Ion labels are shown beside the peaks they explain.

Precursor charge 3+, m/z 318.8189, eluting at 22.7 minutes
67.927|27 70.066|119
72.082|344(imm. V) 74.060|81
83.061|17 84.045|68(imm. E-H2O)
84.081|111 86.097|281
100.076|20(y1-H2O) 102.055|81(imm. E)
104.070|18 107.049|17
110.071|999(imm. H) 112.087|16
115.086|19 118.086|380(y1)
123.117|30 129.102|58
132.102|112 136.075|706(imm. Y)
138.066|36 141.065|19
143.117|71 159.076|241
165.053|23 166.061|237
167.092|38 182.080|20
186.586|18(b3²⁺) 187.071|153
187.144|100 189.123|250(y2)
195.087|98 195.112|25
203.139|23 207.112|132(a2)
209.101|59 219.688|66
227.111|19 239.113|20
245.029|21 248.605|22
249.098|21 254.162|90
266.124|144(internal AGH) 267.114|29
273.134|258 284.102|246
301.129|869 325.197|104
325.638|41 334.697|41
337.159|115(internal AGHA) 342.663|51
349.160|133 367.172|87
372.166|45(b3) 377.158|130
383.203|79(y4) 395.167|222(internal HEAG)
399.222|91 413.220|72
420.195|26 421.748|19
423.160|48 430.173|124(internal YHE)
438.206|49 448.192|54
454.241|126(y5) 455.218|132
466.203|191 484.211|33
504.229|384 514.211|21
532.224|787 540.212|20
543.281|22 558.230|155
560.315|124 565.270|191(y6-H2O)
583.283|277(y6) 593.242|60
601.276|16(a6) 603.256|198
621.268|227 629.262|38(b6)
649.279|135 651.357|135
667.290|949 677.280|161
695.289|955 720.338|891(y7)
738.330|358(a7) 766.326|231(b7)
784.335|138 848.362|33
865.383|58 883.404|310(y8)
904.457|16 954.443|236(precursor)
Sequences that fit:
1. AYHEAGHAV (0.98)
Explained intensity: 40% | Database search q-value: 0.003 | From protein: Mitochondrial inner membrane m-AAA protease component AFG3L2 (AFG3L2, Q9Y4W6) | Location: 572-580 | Species: Homo sapiens | Measured neutral mass: 953.435 Da

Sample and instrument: Sampled organism(s): Homo sapiens. Sample conditions: extract: MHC class I immunoprecipitated peptides. The peptides went into the measurement without being digested by a protease. Data were collected on orbitrap.